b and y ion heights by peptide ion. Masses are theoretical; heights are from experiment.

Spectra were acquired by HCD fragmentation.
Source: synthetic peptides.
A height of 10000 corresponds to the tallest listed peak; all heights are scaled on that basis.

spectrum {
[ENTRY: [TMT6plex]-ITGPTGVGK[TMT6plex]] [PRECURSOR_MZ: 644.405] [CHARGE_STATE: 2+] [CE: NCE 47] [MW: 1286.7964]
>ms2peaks
> 343.254[10000] b1
> 376.276[5601] y1
> 433.297[8198] y2
> 444.302[4500] b2
> 501.323[3101] b3
> 532.366[1700] y3
> 589.387[3999] y4
> 598.376[400] b4
> 690.435[1400] y5
> 699.424[1000] b5
> 756.445[1801] b6
> 787.488[2200] y6
> 844.509[1899] y7
> 855.514[600] b7
> 912.535[400] b8
> 945.557[1400] y8
}

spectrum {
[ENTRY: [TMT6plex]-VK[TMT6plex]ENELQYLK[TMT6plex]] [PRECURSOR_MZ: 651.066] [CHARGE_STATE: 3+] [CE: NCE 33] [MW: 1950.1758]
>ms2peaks
> 245.184[200] y2^2
> 329.239[1000] b1
> 343.752[700] b2^2
> 376.276[5498] y1
> 390.744[100] y4^2
> 408.273[2100] b3^2
> 465.295[1801] b4^2
> 489.360[4600] y2
> 529.816[10000] b5^2
> 586.358[6699] b6^2
> 650.387[8799] b7^2
> 652.423[4600] y3
> 731.919[2100] b8^2
> 780.482[2100] y4
> 788.461[900] b9^2
> 811.980[800] y9^2
> 893.566[800] y5
> 929.582[100] b4
> 1022.608[200] y6
> 1058.625[300] b5
> 1136.651[200] y7
> 1171.709[300] b6
> 1299.767[200] b7
}

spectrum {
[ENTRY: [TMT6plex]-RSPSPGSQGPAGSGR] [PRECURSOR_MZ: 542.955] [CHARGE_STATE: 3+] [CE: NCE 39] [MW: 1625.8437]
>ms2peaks
> 175.119[1899] y1
> 193.639[800] b1^2
> 232.140[300] y2
> 237.155[1300] b2^2
> 272.646[2900] y6^2
> 301.156[900] y7^2
> 319.172[500] y3
> 329.198[2500] b4^2
> 376.194[2800] y4
> 377.724[300] b5^2
> 386.271[500] b1
> 406.235[1400] b6^2
> 447.231[2600] y5
> 449.751[1899] b7^2
> 473.303[300] b2
> 485.739[2600] y11^2
> 513.780[4299] b8^2
> 542.291[8101] b9^2
> 544.284[6699] y6
> 590.817[800] b10^2
> 601.305[10000] y7
> 626.336[1899] b11^2
> 654.847[2300] b12^2
> 657.388[1100] b4
> 698.363[1400] b13^2
> 726.873[1700] b14^2
> 729.364[1700] y8
> 811.462[400] b6
> 816.396[1200] y9
> 873.417[1700] y10
> 898.494[600] b7
> 970.470[1600] y11
> 1026.553[300] b8
> 1057.502[200] y12
> 1083.574[600] b9
> 1154.555[700] y13
}

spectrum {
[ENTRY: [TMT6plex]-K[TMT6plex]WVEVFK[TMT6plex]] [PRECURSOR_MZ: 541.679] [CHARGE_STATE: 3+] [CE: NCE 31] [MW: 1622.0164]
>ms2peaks
> 294.218[2554] b1^2
> 376.276[1915] y1
> 387.257[4468] b2^2
> 436.792[8511] b3^2
> 501.313[10000] b4^2
> 523.344[5107] y2
> 550.847[4468] b5^2
> 587.428[638] b1
> 622.413[4043] y3
> 624.381[1702] b6^2
> 751.455[7236] y4
> 850.524[2128] y5
> 872.576[425] b3
> 1001.618[425] b4
> 1036.603[1915] y6
> 1100.687[638] b5
> 1247.755[213] b6
}

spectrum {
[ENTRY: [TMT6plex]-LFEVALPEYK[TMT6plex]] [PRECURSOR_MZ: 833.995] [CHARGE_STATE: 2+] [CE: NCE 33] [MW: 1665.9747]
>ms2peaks
> 343.254[2900] b1
> 376.276[1300] y1
> 490.323[1400] b2
> 539.339[2000] y2
> 619.365[3201] b3
> 668.382[300] y3
> 718.434[2800] b4
> 765.434[10000] y4
> 789.471[5000] b5
> 878.518[1899] y5
> 902.555[5200] b6
> 949.556[2100] y6
> 1048.624[1000] y7
> 1128.650[400] b8
> 1177.667[600] y8
> 1291.714[100] b9
> 1324.735[900] y9
}

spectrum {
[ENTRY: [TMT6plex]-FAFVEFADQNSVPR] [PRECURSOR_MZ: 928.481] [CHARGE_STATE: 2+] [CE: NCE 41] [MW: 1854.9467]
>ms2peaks
> 175.119[3401] y1
> 272.172[6802] y2
> 371.240[1400] y3
> 377.239[10000] b1
> 448.276[9199] b2
> 458.272[1500] y4
> 572.315[800] y5
> 595.344[7100] b3
> 694.413[3301] b4
> 700.374[7002] y6
> 815.401[500] y7
> 823.455[5000] b5
> 886.438[500] y8
> 970.524[1200] b6
> 1033.506[1000] y9
> 1041.561[600] b7
> 1156.588[1000] b8
> 1162.549[600] y10
> 1261.617[500] y11
> 1284.646[100] b9
> 1398.689[100] b10
> 1408.686[400] y12
> 1479.723[500] y13
}

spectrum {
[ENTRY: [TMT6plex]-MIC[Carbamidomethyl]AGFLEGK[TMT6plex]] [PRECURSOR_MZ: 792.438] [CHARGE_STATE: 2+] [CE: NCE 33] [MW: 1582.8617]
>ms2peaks
> 361.211[10000] b1
> 376.276[2000] y1
> 433.297[8398] y2
> 474.295[6401] b2
> 562.340[3401] y3
> 634.325[3401] b3
> 675.424[3000] y4
> 705.363[2500] b4
> 762.384[1899] b5
> 822.492[1300] y5
> 879.514[3201] y6
> 909.452[2200] b6
> 950.551[2300] y7
> 1022.536[1400] b7
> 1110.582[3401] y8
> 1151.579[2000] b8
> 1208.600[200] b9
> 1223.666[2100] y9
}

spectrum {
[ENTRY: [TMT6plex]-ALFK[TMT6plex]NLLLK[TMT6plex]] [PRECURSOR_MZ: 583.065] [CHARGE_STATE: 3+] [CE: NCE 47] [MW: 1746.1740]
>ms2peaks
> 301.207[10000] b1
> 376.276[7700] y1
> 414.291[5601] b2
> 415.289[900] y5^2
> 459.812[1400] b4^2
> 489.360[5298] y2
> 516.834[6699] b5^2
> 561.360[3101] b3
> 573.376[2400] b6^2
> 593.918[500] y6^2
> 602.444[3701] y3
> 629.918[1500] b7^2
> 667.452[600] y7^2
> 715.528[1300] y4
> 723.994[500] y8^2
> 829.571[1600] y5
> 1032.661[800] b5
}

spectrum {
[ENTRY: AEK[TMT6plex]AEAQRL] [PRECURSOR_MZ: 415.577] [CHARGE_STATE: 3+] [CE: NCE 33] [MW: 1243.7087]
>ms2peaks
> 201.087[5098] b2
> 279.676[2400] b3^2
> 288.203[600] y2
> 315.195[300] b4^2
> 416.262[3101] y3
> 487.299[10000] y4
> 522.822[8501] y7^2
> 558.345[4900] b3
> 587.343[1600] y8^2
> 616.341[4500] y5
> 629.382[1000] b4
> 687.378[3701] y6
}

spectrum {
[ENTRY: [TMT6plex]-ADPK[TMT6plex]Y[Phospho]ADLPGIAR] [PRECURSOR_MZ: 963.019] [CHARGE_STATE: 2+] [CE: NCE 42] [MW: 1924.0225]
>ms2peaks
> 175.119[4099] y1
> 246.156[1100] y2
> 301.207[1899] b1
> 359.240[400] y3
> 416.234[9399] b2
> 513.314[3601] y5
> 626.398[10000] y6
> 650.323[1100] b7^2
> 706.879[200] y10^2
> 741.425[500] y7
> 755.405[1000] y11^2
> 783.902[100] b10^2
> 812.462[400] y8
> 870.545[200] b4
> 1055.492[100] y9
> 1299.639[300] b7
> 1509.776[500] b9
}